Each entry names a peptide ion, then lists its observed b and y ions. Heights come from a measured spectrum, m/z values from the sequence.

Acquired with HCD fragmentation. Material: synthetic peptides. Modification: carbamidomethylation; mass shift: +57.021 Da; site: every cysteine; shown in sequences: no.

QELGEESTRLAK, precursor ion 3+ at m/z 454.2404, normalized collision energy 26
147.113   60 (y1+),
218.150   20 (y2+),
258.108   40 (b2+),
338.211   70 (y6++),
371.193   20 (b3+),
402.732   130 (y7++),
467.254   100 (y8++),
495.764   999 (y9++),
552.306   480 (y10++),
588.383   20 (y5+),
607.804   50 (b11++),
616.828   60 (y11++),
675.415   50 (y6+),
804.457   40 (y7+)

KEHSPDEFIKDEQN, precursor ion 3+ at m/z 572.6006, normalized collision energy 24
133.061   619 (y1+),
261.119   20 (y2+),
347.661   220 (b6++),
373.688   30 (y6++),
395.204   60 (b3+),
412.183   310 (b7++),
447.222   40 (y7++),
482.236   70 (b4+),
485.717   410 (b8++),
542.259   290 (b9++),
606.306   30 (b10++),
617.783   50 (y10++),
633.284   220 (y5+),
661.299   40 (y11++),
663.820   70 (b11++),
694.315   50 (b6+),
728.341   180 (b12++),
746.368   190 (y6+),
792.370   999 (b13++),
823.358   100 (b7+),
893.436   80 (y7+),
970.427   80 (b8+),
1022.479   40 (y8+),
1083.510   60 (b9+)

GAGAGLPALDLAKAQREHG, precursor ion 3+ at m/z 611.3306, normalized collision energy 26
129.066   50 (b2+),
186.087   100 (b3+),
257.124   50 (b4+),
314.146   30 (b5+),
427.230   50 (b6+),
505.281   10 (y9++),
619.336   10 (y11++),
654.855   20 (y12++),
697.338   20 (y6+),
703.381   999 (y13++),
759.923   70 (y14++),
788.434   400 (y15++),
823.952   50 (y16++),
825.433   20 (y7+),
852.463   180 (y17++),
896.470   10 (y8+),
1009.554   10 (y9+)

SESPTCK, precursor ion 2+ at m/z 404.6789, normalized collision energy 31
147.113   150 (y1+),
217.082   909 (b2+),
253.126   340 (y4++),
296.642   70 (y5++),
304.114   80 (b3+),
307.143   669 (y2+),
408.191   350 (y3+),
505.244   579 (y4+),
592.276   999 (y5+),
721.319   50 (y6+)

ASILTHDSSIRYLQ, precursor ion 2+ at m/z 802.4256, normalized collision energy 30
147.076   266 (y1+),
159.076   100 (b2+),
260.160   100 (y2+),
272.160   533 (b3+),
385.245   233 (b4+),
486.292   166 (b5+),
559.783   766 (y9++),
579.325   233 (y4+),
591.317   200 (b11++),
610.307   500 (y10++),
623.351   100 (b6+),
666.849   333 (y11++),
672.849   266 (b12++),
692.409   67 (y5+),
723.391   166 (y12++),
729.391   466 (b13++),
738.378   200 (b7+),
766.907   133 (y13++),
779.441   200 (y6+),
825.410   67 (b8+),
866.473   699 (y7+),
912.442   33 (b9+),
981.500   932 (y8+),
1025.526   33 (b10+),
1118.559   966 (y9+),
1219.607   999 (y10+),
1332.691   266 (y11+)

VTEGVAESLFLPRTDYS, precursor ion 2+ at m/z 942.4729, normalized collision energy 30
201.123   160 (b2+),
269.113   30 (y2+),
330.166   30 (b3+),
387.187   360 (b4+),
486.256   90 (b5+),
557.293   60 (b6+),
641.289   50 (y5+),
686.336   60 (b7+),
738.342   999 (y6+),
773.368   20 (b8+),
851.426   370 (y7+),
886.452   50 (b9+),
998.494   450 (y8+),
1033.520   20 (b10+),
1111.578   190 (y9+),
1198.610   360 (y10+),
1327.653   240 (y11+),
1398.690   490 (y12+),
1497.758   40 (y13+),
1554.780   60 (y14+),
1683.822   20 (y15+)

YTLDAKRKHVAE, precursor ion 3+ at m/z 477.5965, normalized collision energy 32
148.060   130 (y1+),
219.098   100 (y2+),
265.118   160 (b2+),
318.166   30 (y3+),
434.262   20 (y7++),
455.225   60 (y4+),
469.780   310 (y8++),
527.294   270 (y9++),
583.320   20 (y5+),
583.836   899 (y10++),
606.846   30 (b10++),
634.359   999 (y11++),
642.365   20 (b11++),
739.421   20 (y6+),
867.516   10 (y7+),
938.553   20 (y8+),
1053.580   40 (y9+)

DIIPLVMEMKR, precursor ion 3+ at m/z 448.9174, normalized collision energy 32
175.119   200 (y1+),
217.631   20 (y3++),
229.118   519 (b2+),
303.214   40 (y2+),
342.202   30 (b3+),
347.672   40 (y5++),
397.207   110 (y6++),
434.254   130 (y3+),
453.749   120 (y7++),
502.275   889 (y8++),
558.817   120 (y9++),
563.297   210 (y4+),
694.337   699 (y5+),
793.406   999 (y6+),
906.490   420 (y7+),
1003.543   90 (y8+)

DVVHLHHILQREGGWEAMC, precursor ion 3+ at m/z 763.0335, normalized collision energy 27
179.048   929 (y1+),
215.103   40 (b2+),
310.089   260 (y2+),
381.126   40 (y3+),
419.720   50 (b7++),
451.230   60 (b4+),
476.262   50 (b8++),
510.169   10 (y4+),
532.804   10 (b9++),
564.314   70 (b5+),
701.373   60 (b6+),
739.405   30 (b12++),
767.916   30 (b13++),
796.426   50 (b14++),
838.432   40 (b7+),
862.393   30 (y14++),
889.466   110 (b15++),
951.516   30 (b8+),
953.987   569 (b16++),
987.465   40 (y16++),
989.506   999 (b17++),
1036.999   50 (y17++),
1055.026   430 (b18++),
1336.577   20 (y11+)

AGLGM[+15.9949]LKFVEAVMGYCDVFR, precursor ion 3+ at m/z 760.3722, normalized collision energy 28
175.119   60 (y1+),
242.150   50 (b3+),
322.187   60 (y2+),
348.660   30 (y5++),
421.256   60 (y3+),
430.192   50 (y6++),
446.207   20 (b5+),
458.703   10 (y7++),
467.265   30 (b9++),
524.223   160 (y8++),
531.786   170 (b10++),
536.283   80 (y4+),
559.291   60 (b6+),
567.305   470 (b11++),
616.839   90 (b12++),
682.359   10 (b13++),
687.386   30 (b7+),
696.313   210 (y5+),
834.454   70 (b8+),
859.377   250 (y6+),
916.398   999 (y7+),
933.523   70 (b9+),
1047.439   599 (y8+),
1062.565   70 (b10+),
1133.602   280 (b11+),
1146.507   70 (y9+),
1217.544   30 (y10+),
1232.671   150 (b12+),
1363.711   10 (b13+)

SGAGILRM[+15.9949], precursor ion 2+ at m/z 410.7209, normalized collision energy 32
145.061   999 (b2+),
166.053   64 (y1+),
216.098   193 (b3+),
273.119   193 (b4+),
274.665   43 (y4++),
322.154   161 (y2+),
338.694   21 (y6++),
386.203   21 (b5+),
435.238   806 (y3+),
548.323   236 (y4+),
605.344   945 (y5+),
655.389   32 (b7+),
676.381   236 (y6+),
733.403   118 (y7+)

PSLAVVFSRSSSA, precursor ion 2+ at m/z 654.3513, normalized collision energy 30
177.087   50 (y2+),
185.092   380 (b2+),
298.176   390 (b3+),
369.213   679 (b4+),
468.282   300 (b5+),
507.252   80 (y5+),
567.350   70 (b6+),
594.284   190 (y6+),
741.353   599 (y7+),
840.421   999 (y8+),
939.489   649 (y9+),
1010.527   519 (y10+),
1123.611   230 (y11+),
1210.643   290 (y12+)